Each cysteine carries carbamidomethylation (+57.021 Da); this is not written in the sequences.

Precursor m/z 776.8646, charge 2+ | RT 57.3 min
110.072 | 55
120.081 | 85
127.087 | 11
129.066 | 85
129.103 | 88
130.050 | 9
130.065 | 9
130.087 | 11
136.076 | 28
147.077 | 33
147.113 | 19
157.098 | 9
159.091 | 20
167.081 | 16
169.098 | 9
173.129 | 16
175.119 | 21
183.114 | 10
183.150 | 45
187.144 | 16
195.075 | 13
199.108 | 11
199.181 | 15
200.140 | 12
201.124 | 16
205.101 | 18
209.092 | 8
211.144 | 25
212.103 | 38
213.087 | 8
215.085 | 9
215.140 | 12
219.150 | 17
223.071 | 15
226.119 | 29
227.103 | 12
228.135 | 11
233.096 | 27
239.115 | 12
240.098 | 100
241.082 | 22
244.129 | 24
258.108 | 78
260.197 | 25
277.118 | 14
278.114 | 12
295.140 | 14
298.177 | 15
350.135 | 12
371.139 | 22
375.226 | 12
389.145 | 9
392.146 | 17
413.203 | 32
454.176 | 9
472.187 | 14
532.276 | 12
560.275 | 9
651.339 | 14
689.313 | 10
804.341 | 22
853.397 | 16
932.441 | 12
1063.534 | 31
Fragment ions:
260.197  y2 +KI
375.226  y3 +D
651.339  y5 +FE
853.397  y7 +SD
1063.534  y9 +PL
532.276  y9²⁺
258.108  b2 +EQ
389.145  b3 +M
240.098  b2-H2O
241.082  b2-NH3
371.139  b3-H2O
472.187  b4-H2O
298.177  internal PLS
350.135  internal SDF
392.146  internal DFE
413.203  internal PLSD
560.275  internal PLSDF
689.313  internal PLSDFE
120.081  immonium F
Interpretation: EQMTPLSDFEDKI (confidence 0.50); alternatively EQMTPLSDFEDKL (confidence 0.50)
The I/L forms fit the peaks equally well.
Observed mass: 1551.715 Da

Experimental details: The digest was prepared with trypsin. Fragmentation method: HCD.